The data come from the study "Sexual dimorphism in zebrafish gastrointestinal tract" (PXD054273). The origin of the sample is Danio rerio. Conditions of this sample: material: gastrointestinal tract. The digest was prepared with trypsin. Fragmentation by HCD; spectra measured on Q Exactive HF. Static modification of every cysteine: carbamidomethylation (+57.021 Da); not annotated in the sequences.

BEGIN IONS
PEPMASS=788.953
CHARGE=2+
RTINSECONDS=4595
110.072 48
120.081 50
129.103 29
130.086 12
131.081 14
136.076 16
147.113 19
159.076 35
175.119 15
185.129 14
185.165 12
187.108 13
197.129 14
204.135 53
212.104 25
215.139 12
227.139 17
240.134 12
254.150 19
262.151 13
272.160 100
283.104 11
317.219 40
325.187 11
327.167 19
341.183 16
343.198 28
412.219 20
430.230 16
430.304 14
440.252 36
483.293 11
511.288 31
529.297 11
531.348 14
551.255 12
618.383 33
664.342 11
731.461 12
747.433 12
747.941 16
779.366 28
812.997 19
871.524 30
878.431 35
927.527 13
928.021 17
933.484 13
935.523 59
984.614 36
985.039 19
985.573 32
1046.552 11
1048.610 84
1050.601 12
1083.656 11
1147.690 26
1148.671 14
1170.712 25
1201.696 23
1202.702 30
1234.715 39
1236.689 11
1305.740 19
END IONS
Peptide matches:
- SALASVIM(+15.99)GLSTILGK (99%)
Modified residues: oxidation on M8; Residues the ladder does not order: S1-A2, M8-G9
What each peak is: 129.103 [y1-18] | 130.086 [y1-17] | 131.081 [a2] | 147.113 [y1] | 159.076 [b2] | 185.129 [int. AL] | 187.108 [y2-17] | 197.129 [int. TI-18] | 204.135 [y2] | 215.139 [int. TI] | 254.150 [b3-18] | 272.160 [b3] | 317.219 [y3] | 325.187 [b4-18] | 343.198 [b4] | 412.219 [b5-18] | 430.230 [b5] | 430.304 [y4] | 511.288 [b6-18] | 529.297 [b6] | 531.348 [y5] | 618.383 [y6] | 731.461 [y7] | 871.524 [y9-64] | 935.523 [y9] | 984.614 [y10-64] | 1046.552 [b11] | 1048.610 [y10] | 1147.690 [y11] | 1170.712 [y12-64] | 1234.715 [y12] | 1305.740 [y13]